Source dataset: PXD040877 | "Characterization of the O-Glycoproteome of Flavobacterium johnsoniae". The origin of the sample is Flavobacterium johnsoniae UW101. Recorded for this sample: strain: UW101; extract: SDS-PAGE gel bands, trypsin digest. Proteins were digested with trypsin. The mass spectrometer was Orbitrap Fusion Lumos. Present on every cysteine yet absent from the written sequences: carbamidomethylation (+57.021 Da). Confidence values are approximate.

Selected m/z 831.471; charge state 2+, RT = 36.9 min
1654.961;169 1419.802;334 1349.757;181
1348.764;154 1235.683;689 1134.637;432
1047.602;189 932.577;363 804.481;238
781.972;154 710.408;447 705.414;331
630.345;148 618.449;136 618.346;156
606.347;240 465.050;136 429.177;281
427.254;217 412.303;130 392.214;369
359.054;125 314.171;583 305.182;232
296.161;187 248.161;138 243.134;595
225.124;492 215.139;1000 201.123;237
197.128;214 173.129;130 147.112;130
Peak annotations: y(1) = 147.112, y(2) = 248.161, y(3) = 305.182, y(4) = 392.214, y(6) = 606.347, y(7) = 705.414, y(8) = 804.481, y(9) = 932.577, y(10) = 1047.602, y(11) = 1134.637, y(12) = 1235.683, y(12)^2 = 618.346, y(13) = 1348.764, y(14) = 1419.802, y(14)^2 = 710.408, b(2) = 243.134, b(3) = 314.171, b(4) = 427.254, b(2)-18 = 225.124, b(3)-18 = 296.161, a(2) = 215.139, int. VT-28 = 173.129, int. VT = 201.123, y(13) iso1 = 1349.757
Peptide call: (ac)-SIALTSDKVVTLSGTK (confidence 90%)
Intensity explained: 84% | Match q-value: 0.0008 | Protein: LVIVD repeat protein (Fjoh_2960, A5FFN4) | Species: Flavobacterium johnsoniae | Precursor neutral mass: 1660.927 Da | Order taken from the database: S1-I2, T11-L12